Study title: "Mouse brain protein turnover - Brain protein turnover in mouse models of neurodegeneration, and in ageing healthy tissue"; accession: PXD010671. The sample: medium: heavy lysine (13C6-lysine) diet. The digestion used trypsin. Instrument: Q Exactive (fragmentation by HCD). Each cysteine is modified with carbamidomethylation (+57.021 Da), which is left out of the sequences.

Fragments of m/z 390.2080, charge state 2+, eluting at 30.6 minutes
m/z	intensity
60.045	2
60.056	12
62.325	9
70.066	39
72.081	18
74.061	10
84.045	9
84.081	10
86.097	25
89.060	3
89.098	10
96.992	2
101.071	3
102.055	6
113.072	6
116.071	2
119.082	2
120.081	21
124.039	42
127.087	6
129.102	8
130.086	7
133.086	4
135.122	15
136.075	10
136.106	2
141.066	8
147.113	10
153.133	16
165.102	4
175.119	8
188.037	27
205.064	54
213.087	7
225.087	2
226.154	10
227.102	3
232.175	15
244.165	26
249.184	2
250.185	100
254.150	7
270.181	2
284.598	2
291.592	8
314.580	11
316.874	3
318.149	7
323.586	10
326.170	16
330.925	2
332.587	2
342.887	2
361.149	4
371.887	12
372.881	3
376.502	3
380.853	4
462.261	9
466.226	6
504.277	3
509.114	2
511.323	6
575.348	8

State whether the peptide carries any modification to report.
Yep: oxidation on M2 and a heavy SILAC label on K7.

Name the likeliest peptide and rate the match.
1. GM[+15.9949]LPDPK[+6.0201] - 0.98

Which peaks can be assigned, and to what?
70.066 -> imm P, 86.097 -> imm L/I, 135.122 -> y1-H2O, 136.106 -> y1-NH3, 141.066 -> b2-CH4SO, 153.133 -> y1, 205.064 -> b2, 232.175 -> y2-H2O, 250.185 -> y2, 254.150 -> b3-CH4SO, 318.149 -> b3, 326.170 -> int(LPD), 462.261 -> y4, 466.226 -> b5-CH4SO, 575.348 -> y5